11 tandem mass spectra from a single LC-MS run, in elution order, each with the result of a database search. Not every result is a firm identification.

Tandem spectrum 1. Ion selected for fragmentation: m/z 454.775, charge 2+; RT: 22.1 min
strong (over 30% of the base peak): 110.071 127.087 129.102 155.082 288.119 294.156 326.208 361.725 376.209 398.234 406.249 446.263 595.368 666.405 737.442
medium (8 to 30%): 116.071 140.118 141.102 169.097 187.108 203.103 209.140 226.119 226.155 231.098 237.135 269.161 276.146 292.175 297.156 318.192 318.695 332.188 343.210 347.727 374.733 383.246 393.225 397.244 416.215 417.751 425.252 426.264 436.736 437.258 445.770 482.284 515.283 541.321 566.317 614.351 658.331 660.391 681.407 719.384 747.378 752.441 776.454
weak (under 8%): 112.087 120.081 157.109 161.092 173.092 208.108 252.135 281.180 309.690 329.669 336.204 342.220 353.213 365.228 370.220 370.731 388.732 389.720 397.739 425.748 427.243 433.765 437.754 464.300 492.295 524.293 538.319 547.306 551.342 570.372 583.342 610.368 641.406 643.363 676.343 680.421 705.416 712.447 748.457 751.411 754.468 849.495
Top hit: GPAALRRAP (confidence 98%)
Calculated monoisotopic mass: 907.5352 Da
Order taken from the database: L5-R6
Peak annotations: 112.087 [immonium R-NH3] | 116.071 [y1] | 127.087 [a2] | 155.082 [b2] | 169.097 [y2-H2O] | 187.108 [y2] | 208.108 [b3-H2O] | 226.119 [b3] | 269.161 [a4] | 297.156 [b4] | 342.220 [y6^2] | 343.210 [y3] | 353.213 [b7-NH3^2] | 361.725 [b7^2] | 388.732 [b8-NH3^2] | 397.244 [b8^2] | 417.751 [y8-NH3^2] | 426.264 [y8^2] | 445.770 [precursor-H2O^2] | 446.263 [precursor-NH3^2] | 482.284 [y4-NH3] | 595.368 [y5-NH3] | 666.405 [y6-NH3] | 705.416 [b7-NH3] | 737.442 [y7-NH3] | 754.468 [y7] | 776.454 [b8-NH3]

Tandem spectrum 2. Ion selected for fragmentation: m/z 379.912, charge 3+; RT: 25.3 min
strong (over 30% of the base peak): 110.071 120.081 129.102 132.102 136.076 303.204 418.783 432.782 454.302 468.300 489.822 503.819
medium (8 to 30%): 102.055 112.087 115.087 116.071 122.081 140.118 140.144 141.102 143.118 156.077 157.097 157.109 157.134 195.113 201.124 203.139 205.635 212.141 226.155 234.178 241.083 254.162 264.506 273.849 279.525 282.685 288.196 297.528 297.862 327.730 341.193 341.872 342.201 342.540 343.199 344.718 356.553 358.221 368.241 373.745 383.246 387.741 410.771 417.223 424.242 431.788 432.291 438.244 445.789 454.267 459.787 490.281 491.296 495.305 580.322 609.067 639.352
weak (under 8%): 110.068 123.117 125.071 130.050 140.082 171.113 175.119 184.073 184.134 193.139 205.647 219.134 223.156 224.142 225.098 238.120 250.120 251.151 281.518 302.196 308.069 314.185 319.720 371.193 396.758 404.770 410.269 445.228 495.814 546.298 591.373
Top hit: RPRKVQVAAL (confidence 95%)
Calculated monoisotopic mass: 1136.7142 Da
Order taken from the database: R1-P2, K4-Q6
Peak annotations: 112.087 [immonium R-NH3] | 132.102 [y1] | 203.139 [y2] | 205.635 [b3^2] | 254.162 [b2] | 383.246 [b6^2] | 432.782 [b7^2] | 459.787 [b8-NH3^2] | 468.300 [b8^2] | 495.305 [b9-NH3^2] | 503.819 [b9^2]

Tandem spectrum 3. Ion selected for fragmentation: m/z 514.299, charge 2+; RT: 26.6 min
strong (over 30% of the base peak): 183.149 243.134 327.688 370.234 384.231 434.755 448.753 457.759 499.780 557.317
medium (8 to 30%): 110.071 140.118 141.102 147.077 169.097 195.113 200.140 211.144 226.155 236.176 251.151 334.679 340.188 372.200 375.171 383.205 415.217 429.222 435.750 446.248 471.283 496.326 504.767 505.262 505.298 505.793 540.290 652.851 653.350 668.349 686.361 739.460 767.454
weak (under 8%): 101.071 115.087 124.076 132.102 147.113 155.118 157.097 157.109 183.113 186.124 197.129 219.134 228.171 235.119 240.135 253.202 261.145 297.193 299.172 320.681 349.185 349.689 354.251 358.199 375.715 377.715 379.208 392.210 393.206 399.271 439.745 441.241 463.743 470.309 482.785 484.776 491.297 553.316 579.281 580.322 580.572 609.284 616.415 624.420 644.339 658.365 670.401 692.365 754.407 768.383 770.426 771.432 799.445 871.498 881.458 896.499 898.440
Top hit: RSQGKPIEL (confidence 95%)
Calculated monoisotopic mass: 1026.5822 Da
Order taken from the database: S2-Q3
Peak annotations: 101.071 [immonium Q] | 132.102 [y1] | 243.134 [y2-H2O] | 261.145 [y2] | 327.688 [b6^2] | 340.188 [PIE internal] | 372.200 [b3] | 375.715 [b7-NH3^2] | 384.231 [b7^2] | 429.222 [b4] | 439.745 [b8-H2O^2] | 448.753 [b8^2] | 471.283 [y4] | 505.298 [precursor-H2O^2] | 540.290 [b5-NH3] | 557.317 [b5] | 739.460 [a7] | 767.454 [b7] | 871.498 [y8] | 896.499 [b8]

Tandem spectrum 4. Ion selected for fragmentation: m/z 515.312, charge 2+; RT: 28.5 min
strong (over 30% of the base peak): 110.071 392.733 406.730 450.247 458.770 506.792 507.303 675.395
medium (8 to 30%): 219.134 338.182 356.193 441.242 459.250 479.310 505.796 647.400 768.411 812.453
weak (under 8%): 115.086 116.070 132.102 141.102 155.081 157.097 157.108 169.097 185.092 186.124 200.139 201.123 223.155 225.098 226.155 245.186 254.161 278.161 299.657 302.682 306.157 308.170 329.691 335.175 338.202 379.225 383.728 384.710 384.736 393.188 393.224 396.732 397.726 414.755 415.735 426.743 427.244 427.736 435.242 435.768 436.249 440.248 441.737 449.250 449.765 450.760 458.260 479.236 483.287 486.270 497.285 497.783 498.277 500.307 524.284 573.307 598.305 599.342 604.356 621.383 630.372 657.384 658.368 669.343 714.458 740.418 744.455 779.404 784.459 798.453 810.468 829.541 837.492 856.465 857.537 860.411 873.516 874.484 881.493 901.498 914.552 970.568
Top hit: unassigned
A peptide near this m/z would explain some peaks: RPGPVPAHSL (2+, m/z 515.79): 132.102 [y1] | 219.134 [y2] | 254.161 [b2] | 356.193 [y3] | 507.303 [b5] | 524.284 [y5] | 604.356 [b6] | 675.395 [b7] | 812.453 [b8] | 874.484 [y9]

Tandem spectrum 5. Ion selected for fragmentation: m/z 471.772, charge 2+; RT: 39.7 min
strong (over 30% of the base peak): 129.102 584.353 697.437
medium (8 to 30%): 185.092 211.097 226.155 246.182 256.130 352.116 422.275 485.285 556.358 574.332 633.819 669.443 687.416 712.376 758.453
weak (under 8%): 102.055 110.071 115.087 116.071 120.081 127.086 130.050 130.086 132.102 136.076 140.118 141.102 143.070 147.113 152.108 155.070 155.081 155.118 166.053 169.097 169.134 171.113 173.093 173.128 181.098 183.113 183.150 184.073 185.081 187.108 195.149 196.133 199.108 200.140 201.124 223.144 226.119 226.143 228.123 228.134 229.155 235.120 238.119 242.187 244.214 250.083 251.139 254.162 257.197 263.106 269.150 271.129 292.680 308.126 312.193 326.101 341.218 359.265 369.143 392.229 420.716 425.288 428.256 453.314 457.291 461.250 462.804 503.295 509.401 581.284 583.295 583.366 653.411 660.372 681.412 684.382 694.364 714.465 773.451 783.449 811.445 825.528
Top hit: SPALATRNL (confidence 95%)
Calculated monoisotopic mass: 941.5294 Da
Order taken from the database: T6-N8
Peak annotations: 132.102 [y1] | 185.092 [b2] | 228.134 [a3] | 238.119 [b3-H2O] | 256.130 [b3] | 428.256 [y8^2] | 485.285 [y4-H2O] | 503.295 [y4] | 574.332 [y5] | 687.416 [y6] | 758.453 [y7] | 783.449 [a8] | 811.445 [b8]

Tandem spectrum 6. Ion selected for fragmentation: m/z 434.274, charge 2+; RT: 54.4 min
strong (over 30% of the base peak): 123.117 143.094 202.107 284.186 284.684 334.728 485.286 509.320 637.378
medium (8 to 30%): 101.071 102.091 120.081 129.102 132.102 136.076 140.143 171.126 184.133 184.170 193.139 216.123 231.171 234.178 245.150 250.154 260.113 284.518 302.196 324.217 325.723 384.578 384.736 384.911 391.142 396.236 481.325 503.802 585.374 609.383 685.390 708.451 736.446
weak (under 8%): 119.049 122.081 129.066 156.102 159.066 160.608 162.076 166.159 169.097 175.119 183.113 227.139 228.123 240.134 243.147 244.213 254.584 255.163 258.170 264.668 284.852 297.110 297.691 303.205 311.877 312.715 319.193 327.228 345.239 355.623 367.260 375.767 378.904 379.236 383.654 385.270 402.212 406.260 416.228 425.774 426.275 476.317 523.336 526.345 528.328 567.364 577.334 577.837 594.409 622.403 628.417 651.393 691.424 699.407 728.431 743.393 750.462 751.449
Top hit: RPAALQVL (confidence 35%); alternatively something else (confidence 65%)
Peak annotations: 101.071 [immonium Q] | 132.102 [y1] | 231.171 [y2] | 255.163 [b5^2] | 319.193 [b6^2] | 396.236 [b4] | 481.325 [a5] | 509.320 [b5] | 609.383 [a6] | 637.378 [b6] | 708.451 [a7] | 736.446 [b7]

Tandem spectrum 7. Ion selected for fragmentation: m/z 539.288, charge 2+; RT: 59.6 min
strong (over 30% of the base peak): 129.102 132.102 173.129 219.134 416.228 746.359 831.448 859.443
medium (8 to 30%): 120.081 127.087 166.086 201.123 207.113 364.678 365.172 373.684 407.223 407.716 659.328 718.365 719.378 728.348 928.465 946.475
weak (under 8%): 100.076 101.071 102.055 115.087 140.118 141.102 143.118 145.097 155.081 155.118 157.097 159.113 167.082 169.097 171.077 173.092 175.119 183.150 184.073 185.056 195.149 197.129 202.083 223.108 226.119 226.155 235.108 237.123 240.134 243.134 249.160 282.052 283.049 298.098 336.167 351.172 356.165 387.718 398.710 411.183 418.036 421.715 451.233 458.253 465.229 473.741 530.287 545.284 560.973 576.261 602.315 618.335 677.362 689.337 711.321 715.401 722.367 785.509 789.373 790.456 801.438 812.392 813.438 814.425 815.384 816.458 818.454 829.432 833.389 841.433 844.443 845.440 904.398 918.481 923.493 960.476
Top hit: GPFRSNSISL (confidence 98%)
Calculated monoisotopic mass: 1076.5615 Da
Order taken from the database: G1-P2, F3-R4
Peak annotations: 120.081 [immonium F] | 127.087 [a2] | 132.102 [y1] | 155.081 [b2] | 184.073 [SN-H2O internal] | 201.123 [y2-H2O] | 202.083 [SN internal] | 219.134 [y2] | 364.678 [b7-H2O^2] | 365.172 [b7-NH3^2] | 373.684 [b7^2] | 421.715 [b8-NH3^2] | 458.253 [b4] | 465.229 [b9-NH3^2] | 473.741 [b9^2] | 530.287 [precursor-H2O^2] | 545.284 [b5] | 602.315 [y6-H2O] | 659.328 [b6] | 689.337 [PFRSNS internal] | 718.365 [a7] | 728.348 [b7-H2O] | 746.359 [b7] | 831.448 [a8] | 841.433 [b8-H2O] | 859.443 [b8] | 918.481 [a9] | 923.493 [y8] | 928.465 [b9-H2O] | 946.475 [b9]

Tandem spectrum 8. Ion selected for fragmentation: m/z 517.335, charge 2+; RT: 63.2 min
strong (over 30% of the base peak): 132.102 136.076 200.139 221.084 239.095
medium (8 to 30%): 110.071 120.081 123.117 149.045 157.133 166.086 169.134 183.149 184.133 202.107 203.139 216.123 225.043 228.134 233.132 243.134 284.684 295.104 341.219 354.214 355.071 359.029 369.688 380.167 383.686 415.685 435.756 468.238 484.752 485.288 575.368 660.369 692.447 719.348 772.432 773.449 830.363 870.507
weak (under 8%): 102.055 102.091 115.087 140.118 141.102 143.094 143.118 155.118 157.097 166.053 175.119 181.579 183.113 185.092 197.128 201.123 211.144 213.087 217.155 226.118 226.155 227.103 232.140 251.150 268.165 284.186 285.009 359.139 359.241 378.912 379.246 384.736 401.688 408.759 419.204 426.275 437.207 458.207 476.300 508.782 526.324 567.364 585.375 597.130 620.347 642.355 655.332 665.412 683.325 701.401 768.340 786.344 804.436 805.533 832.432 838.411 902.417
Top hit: none found

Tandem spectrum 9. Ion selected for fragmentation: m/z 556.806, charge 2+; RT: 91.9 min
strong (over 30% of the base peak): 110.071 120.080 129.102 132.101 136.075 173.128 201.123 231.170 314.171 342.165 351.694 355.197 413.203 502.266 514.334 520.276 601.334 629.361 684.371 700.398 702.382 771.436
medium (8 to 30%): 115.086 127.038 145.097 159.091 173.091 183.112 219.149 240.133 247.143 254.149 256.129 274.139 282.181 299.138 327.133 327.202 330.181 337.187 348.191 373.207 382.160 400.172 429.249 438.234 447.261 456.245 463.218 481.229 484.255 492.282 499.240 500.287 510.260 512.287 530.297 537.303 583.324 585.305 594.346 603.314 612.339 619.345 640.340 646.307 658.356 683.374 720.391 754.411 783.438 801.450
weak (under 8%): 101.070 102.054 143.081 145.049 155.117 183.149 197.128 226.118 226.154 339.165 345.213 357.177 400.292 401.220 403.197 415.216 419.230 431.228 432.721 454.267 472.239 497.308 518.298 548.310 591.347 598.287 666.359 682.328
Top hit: unassigned

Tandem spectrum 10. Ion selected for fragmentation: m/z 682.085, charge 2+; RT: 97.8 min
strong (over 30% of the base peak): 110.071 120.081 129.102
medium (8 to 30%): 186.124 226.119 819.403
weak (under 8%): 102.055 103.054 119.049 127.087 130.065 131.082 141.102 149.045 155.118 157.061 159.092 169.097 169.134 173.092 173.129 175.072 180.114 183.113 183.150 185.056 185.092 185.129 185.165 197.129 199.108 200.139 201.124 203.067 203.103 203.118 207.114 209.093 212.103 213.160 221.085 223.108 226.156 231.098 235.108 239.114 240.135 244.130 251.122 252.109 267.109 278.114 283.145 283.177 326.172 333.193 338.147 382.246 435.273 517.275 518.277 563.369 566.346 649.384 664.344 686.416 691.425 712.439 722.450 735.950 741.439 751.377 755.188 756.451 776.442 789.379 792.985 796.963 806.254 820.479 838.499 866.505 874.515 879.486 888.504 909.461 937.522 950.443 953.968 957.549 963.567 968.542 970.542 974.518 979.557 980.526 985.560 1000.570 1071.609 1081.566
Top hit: none found

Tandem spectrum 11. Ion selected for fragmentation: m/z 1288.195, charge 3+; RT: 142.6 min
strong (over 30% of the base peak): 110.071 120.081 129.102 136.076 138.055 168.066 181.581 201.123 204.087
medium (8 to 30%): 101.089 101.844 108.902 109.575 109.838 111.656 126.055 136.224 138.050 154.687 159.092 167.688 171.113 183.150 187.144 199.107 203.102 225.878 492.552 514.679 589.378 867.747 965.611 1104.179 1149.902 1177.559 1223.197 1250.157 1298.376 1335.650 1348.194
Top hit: not identified

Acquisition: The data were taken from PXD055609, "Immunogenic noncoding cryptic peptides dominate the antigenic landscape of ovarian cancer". This one is from Homo sapiens. The study asks whether HLA class I presents immunogenic cryptic peptides from noncoding genomic regions in ovarian cancer. HLA-I immunopeptidomics combined with RNA sequencing was applied to five metastatic ovarian tumors, and prioritized cryptic peptides were tested for stimulation of autologous CD8+ T cells. Experimental condition: clinical group: metastatic ovarian cancer; extract: HLA class I immunopeptidome. There was no protease digestion in this experiment. MS instrument: Orbitrap Eclipse | fragmentation: HCD.